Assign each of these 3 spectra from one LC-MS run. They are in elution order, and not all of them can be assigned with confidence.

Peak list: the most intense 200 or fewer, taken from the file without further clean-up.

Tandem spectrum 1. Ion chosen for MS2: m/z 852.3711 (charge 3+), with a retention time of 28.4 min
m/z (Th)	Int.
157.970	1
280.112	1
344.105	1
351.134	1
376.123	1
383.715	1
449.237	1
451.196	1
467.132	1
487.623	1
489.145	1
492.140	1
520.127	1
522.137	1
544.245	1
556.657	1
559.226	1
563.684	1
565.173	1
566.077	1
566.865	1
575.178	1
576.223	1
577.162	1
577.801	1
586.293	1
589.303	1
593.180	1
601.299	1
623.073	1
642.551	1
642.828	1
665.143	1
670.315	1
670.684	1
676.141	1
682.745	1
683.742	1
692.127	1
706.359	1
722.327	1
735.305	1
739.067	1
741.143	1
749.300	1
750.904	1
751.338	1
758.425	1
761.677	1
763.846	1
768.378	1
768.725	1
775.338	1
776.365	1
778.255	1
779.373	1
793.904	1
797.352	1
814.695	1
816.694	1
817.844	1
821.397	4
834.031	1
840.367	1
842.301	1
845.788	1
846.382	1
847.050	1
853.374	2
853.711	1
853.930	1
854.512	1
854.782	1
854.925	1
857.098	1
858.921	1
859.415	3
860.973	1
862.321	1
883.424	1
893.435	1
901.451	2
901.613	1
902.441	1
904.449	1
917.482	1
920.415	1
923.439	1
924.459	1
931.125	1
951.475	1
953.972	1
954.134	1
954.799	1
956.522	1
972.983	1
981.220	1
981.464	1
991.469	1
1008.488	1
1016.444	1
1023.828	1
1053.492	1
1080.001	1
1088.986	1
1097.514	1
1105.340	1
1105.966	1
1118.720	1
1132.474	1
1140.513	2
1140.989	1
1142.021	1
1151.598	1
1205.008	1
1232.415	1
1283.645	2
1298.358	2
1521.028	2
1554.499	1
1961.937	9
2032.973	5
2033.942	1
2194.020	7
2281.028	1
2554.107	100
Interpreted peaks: y4 = 449.24; y8 = 920.42; y11 +LLH = 1283.65; y15++ = 902.44; y17 +GT = 1961.94; y17++ = 981.46; y18 +A = 2032.97; y20++ +SC[Carbamidomethyl] = 1140.51; b5 = 522.14; b6 +A = 593.18; b15++ = 817.84; y15-H2O++ = 893.44; y18-NH3++ = 1008.49; b4-H2O = 344.11; b6-H2O = 575.18; precursor-NH3+++ = 846.38; precursor = 2554.11
What it could be:
* GGC[Carbamidomethyl]SC[Carbamidomethyl]AGTYGHYLLHVDQETSNK picked at isotope +1 (0.50)
Precursor neutral mass: 2554.091 Da (M+1 peak)

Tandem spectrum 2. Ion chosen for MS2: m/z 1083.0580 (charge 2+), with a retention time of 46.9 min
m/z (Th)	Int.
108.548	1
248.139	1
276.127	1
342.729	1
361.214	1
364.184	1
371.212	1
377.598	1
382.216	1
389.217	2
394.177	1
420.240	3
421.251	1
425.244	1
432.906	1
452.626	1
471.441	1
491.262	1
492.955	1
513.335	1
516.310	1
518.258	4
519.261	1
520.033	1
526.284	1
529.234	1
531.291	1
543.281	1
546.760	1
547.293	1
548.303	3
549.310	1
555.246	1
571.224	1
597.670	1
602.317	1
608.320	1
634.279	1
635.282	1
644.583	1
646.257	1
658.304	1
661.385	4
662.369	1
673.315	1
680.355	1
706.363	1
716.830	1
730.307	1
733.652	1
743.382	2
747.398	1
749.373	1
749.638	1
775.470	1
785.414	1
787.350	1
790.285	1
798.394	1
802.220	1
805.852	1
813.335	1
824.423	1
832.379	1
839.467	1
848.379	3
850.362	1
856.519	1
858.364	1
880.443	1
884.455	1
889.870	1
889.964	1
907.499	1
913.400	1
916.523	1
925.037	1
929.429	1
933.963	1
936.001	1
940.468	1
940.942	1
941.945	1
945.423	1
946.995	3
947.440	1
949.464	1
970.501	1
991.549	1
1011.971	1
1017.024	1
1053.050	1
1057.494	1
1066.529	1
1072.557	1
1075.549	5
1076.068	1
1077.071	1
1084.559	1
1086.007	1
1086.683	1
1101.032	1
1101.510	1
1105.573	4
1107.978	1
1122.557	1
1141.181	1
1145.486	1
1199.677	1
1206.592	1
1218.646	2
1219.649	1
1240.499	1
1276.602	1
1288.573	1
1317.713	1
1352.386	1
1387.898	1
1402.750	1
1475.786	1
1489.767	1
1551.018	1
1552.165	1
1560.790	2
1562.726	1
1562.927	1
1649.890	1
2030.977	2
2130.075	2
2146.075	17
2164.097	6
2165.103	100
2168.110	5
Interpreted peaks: y4 = 420.24; y5 +Q = 548.30; y6 +I = 661.39; y10 = 1105.57; y11 +L = 1218.65; y12 +V = 1317.71; y14 +GT = 1475.79; y16++ +N[Deamidated]G = 824.42; b3 +QFI = 389.22; b4 +E = 518.26; b8 = 848.38; b9 +V = 947.44; y17-NH3++ = 880.44; b3-H2O = 371.21; b7-NH3 = 730.31; b9-H2O = 929.43; a2 = 248.14; b4 isotope = 519.26; y5 isotope = 549.31; y11 isotope = 1219.65
What it could be:
* QFIEN[Deamidated]GGTVLDESLIQTATK (0.80)
Precursor neutral mass: 2164.101 Da

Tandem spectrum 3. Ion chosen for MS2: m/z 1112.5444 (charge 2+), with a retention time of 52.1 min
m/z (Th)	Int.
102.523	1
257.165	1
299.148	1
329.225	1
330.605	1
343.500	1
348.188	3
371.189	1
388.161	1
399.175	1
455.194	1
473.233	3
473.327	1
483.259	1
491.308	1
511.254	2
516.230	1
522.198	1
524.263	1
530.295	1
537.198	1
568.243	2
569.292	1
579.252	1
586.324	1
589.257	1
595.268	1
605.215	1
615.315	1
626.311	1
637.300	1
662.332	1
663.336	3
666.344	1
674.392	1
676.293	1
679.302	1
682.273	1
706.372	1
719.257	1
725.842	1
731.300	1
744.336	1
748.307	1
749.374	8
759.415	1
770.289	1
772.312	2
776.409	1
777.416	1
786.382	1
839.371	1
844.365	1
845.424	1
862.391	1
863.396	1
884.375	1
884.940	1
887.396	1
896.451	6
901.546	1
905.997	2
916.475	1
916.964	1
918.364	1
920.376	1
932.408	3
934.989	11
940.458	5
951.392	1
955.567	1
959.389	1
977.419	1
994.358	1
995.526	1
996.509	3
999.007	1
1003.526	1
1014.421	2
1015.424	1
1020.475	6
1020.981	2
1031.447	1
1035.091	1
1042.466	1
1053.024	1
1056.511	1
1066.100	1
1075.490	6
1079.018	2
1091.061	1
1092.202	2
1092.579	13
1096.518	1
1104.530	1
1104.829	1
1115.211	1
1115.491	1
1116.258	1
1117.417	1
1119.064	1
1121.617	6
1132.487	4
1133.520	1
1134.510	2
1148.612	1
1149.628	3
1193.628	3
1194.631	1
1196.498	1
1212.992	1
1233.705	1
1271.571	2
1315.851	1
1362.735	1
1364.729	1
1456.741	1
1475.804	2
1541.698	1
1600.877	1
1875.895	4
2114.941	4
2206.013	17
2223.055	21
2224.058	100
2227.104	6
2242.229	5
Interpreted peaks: y5 = 473.23; y6 +L = 586.32; y7 +Y = 749.37; y8 +F = 896.45; y9 +V = 995.53; y10 +P = 1092.58; y11 +T = 1193.63; y18++ = 1020.48; b3 +LAY = 348.19; b4 +Y = 511.25; b8 = 884.38; b9 +F = 1031.45; b10 +T = 1132.49; y6-NH3 = 569.29; y12-NH3++ = 662.33; b6-H2O = 637.30; b9-NH3 = 1014.42; a4 = 483.26; precursor = 2224.06; b9-NH3 isotope = 1015.42; y18++ isotope = 1020.98; y11 isotope = 1194.63
What it could be:
* LAYYGSDNFTPVFYLN[Ammonia-loss]GATK (0.65)
Precursor neutral mass: 2223.074 Da

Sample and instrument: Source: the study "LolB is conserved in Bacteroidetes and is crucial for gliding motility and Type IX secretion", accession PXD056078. Material from Flavobacterium johnsoniae was analysed. Membranes pelleted by ultracentrifugation, inner membrane solubilized with N-lauroylsarcosine; FASP trypsin digestion; nanoElute2 60 min gradient, C18 25 cm column; timsTOF Pro PASEF; PEAKS label-free quantification. The proteins underwent trypsin digestion. Spectrometer: timsTOF Pro.